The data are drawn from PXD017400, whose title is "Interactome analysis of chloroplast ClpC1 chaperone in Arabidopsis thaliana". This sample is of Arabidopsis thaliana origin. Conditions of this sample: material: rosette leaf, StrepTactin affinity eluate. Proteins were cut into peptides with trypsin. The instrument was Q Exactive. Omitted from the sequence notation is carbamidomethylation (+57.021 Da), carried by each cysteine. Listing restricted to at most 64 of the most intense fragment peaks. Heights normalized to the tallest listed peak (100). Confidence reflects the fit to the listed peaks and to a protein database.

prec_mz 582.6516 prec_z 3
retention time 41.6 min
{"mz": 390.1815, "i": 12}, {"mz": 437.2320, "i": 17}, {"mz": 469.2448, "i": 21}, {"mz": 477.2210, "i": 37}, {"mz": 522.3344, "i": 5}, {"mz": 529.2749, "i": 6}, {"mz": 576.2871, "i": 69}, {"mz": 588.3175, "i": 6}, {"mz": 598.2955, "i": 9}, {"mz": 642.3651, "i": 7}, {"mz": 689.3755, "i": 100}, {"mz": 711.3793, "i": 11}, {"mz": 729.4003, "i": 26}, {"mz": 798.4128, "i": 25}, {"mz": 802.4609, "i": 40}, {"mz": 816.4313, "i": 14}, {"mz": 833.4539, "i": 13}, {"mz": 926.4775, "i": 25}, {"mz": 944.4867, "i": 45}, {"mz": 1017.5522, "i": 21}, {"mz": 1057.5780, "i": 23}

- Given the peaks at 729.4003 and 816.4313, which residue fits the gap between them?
  The interval measures 87.0310 and matches serine (S), residue mass 87.0320.

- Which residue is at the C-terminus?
  Histidine, symbol H.

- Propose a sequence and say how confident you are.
  SPVGQFLSQILVSHPH, 98%

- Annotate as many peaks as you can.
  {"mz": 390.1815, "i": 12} y3, {"mz": 437.2320, "i": 17} none, {"mz": 469.2448, "i": 21} b5, {"mz": 477.2210, "i": 37} y4, {"mz": 522.3344, "i": 5} none, {"mz": 529.2749, "i": 6} none, {"mz": 576.2871, "i": 69} y5, {"mz": 588.3175, "i": 6} none, {"mz": 598.2955, "i": 9} b6-H2O, {"mz": 642.3651, "i": 7} int(PVGQFL), {"mz": 689.3755, "i": 100} y6, {"mz": 711.3793, "i": 11} b7-H2O, {"mz": 729.4003, "i": 26} b7, {"mz": 798.4128, "i": 25} b8-H2O, {"mz": 802.4609, "i": 40} y7, {"mz": 816.4313, "i": 14} b8, {"mz": 833.4539, "i": 13} none, {"mz": 926.4775, "i": 25} b9-H2O, {"mz": 944.4867, "i": 45} b9, {"mz": 1017.5522, "i": 21} y9, {"mz": 1057.5780, "i": 23} b10

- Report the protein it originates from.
  Alanine-tRNA ligase, putative (DUF760) (At1g48450, Q9LP80), residues 90 to 105; it is shared, with other genes numbering 3.

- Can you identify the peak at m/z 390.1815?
  m/z 390.1815 is assigned as y3, that is, the last 3 residues (HPH), charge 1+.